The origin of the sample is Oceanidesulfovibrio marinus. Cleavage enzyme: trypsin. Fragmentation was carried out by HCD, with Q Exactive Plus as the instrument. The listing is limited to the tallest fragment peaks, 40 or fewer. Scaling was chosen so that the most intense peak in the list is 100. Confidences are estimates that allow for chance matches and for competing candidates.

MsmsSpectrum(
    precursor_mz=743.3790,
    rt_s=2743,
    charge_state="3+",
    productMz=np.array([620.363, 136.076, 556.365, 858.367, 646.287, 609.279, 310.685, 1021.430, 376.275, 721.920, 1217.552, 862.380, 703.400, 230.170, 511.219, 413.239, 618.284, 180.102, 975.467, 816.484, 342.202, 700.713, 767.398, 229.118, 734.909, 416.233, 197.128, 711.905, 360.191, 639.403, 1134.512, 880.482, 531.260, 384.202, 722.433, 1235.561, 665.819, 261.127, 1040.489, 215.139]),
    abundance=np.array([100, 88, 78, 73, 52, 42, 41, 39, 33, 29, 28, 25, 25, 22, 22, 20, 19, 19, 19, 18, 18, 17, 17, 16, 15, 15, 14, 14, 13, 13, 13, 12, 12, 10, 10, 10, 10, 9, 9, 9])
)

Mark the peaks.
m/z 376.28: y1
m/z 620.36: y3
m/z 310.69: y3^2
m/z 767.40: y4
m/z 384.20: y4^2
m/z 880.48: y5
m/z 416.23: b2
m/z 531.26: b3
m/z 646.29: b4
m/z 858.37: b6
m/z 1021.43: b7
m/z 1134.51: b8
m/z 1235.56: b9
m/z 556.37: y3-CH4SO
m/z 703.40: y4-CH4SO
m/z 816.48: y5-CH4SO
m/z 1217.55: b9-H2O
m/z 197.13: int. LT-H2O
m/z 215.14: int. LT
m/z 261.13: int. IM[+15.9949]
m/z 136.08: Y immonium
m/z 230.17: cleaved tag

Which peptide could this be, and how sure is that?
#1 [+229.1629]-GEDDPDYLTIIM[+15.9949]PM[+15.9949]K[+229.1629]	99%

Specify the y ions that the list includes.
y1, y3, y4 and y5.

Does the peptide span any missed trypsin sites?
Zero missed sites.